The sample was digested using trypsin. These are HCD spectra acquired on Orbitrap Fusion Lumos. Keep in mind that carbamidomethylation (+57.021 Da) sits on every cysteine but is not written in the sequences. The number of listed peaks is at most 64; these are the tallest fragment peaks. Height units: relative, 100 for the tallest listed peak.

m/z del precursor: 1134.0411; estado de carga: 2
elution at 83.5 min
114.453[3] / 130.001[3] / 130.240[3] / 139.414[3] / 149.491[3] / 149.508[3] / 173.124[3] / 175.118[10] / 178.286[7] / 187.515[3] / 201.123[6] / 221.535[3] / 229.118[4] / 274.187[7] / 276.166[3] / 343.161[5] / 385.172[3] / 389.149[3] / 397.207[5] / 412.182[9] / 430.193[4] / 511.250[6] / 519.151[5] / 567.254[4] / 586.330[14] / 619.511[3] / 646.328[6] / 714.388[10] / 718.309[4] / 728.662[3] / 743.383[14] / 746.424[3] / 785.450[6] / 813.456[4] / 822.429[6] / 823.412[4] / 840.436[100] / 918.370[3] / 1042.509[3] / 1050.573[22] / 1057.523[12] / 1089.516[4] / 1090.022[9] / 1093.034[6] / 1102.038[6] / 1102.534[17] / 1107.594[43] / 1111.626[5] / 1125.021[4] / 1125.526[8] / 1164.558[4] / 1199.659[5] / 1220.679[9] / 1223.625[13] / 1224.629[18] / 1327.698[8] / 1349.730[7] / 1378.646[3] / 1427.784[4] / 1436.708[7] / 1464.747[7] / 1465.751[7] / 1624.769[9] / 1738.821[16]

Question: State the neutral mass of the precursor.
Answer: Result 2266.068 Da; calc: (m/z − 1.00728) × 2.

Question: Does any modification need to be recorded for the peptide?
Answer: Nope.

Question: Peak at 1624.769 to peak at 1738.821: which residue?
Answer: The distance between the peaks is 114.052, which fits the residue mass of asparagine (N), 114.043.

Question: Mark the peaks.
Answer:
y1	175.118
y2	274.187
y5	646.328
y6	743.383
y7	840.436
y9	1050.573
y10	1107.594
y11	1220.679
y12	1349.730
y13	1464.747
y14	1624.769
y15	1738.821
b2	229.118
b3	343.161
b4	430.193
b8	918.370
y7-H2O	822.429
y7-NH3	823.412
b4-H2O	412.182
b5-H2O	511.250
a2	201.123
parent-NH3^2	1125.526
internal-ELGP	397.207
internal-NCDE	519.151
internal-PPGWE	567.254
y13 isotope	1465.751

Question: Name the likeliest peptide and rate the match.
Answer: DLNSVNCDELGPLPPGWEVR, probability 99%

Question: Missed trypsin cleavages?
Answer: It has none.

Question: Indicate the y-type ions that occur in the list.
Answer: y1, y2, y5, y6, y7, y9, y10, y11, y12, y13, y14 and y15.